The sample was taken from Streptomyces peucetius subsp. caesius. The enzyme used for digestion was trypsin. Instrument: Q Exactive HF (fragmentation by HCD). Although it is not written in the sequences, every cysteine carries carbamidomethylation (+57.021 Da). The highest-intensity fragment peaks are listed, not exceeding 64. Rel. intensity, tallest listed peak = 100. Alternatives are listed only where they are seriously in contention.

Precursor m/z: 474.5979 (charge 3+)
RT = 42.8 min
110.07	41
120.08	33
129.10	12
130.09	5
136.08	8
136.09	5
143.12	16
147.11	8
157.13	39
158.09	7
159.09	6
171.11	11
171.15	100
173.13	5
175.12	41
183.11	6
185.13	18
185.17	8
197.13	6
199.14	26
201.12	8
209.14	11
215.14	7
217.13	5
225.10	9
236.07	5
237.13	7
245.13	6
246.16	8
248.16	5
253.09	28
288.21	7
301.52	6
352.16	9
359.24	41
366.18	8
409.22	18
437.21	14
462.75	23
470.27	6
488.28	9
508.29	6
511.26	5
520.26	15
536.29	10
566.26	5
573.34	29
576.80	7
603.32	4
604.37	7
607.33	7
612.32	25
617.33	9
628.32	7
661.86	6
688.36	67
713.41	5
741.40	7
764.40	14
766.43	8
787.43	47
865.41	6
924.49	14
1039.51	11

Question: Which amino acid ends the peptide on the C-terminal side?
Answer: Arginine (R).

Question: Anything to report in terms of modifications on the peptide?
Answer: The answer is no.

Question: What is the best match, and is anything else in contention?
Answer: VVALDHVDVDIAR [high]

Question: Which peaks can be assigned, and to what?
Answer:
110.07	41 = imm. H
120.08	33 = n/a
129.10	12 = n/a
130.09	5 = n/a
136.08	8 = n/a
136.09	5 = n/a
143.12	16 = internal-VA-CO
147.11	8 = n/a
157.13	39 = internal-AL-CO
158.09	7 = y1-NH3
159.09	6 = n/a
171.11	11 = internal-VA
171.15	100 = a2
173.13	5 = n/a
175.12	41 = y1
183.11	6 = n/a
185.13	18 = internal-AL
185.17	8 = n/a
197.13	6 = n/a
199.14	26 = b2
201.12	8 = n/a
209.14	11 = internal-HV-CO
215.14	7 = n/a
217.13	5 = n/a
225.10	9 = internal-DH-CO
236.07	5 = n/a
237.13	7 = internal-HV
245.13	6 = n/a
246.16	8 = y2
248.16	5 = n/a
253.09	28 = internal-DH
288.21	7 = n/a
301.52	6 = n/a
352.16	9 = internal-DHV
359.24	41 = y3
366.18	8 = internal-LDH
409.22	18 = n/a
437.21	14 = internal-ALDH
462.75	23 = y8²⁺
470.27	6 = n/a
488.28	9 = n/a
508.29	6 = n/a
511.26	5 = y9-H2O²⁺
520.26	15 = y9²⁺
536.29	10 = n/a
566.26	5 = n/a
573.34	29 = y5
576.80	7 = y10²⁺
603.32	4 = y11-H2O²⁺
604.37	7 = n/a
607.33	7 = n/a
612.32	25 = y11²⁺
617.33	9 = n/a
628.32	7 = n/a
661.86	6 = y12²⁺
688.36	67 = y6
713.41	5 = n/a
741.40	7 = n/a
764.40	14 = n/a
766.43	8 = n/a
787.43	47 = y7
865.41	6 = n/a
924.49	14 = y8
1039.51	11 = y9

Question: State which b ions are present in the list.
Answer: b2.

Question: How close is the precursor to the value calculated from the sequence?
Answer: Compared with the calculated m/z (474.5964), the error amounts to +3.1 ppm.

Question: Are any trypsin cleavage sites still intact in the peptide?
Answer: Missed sites: 0.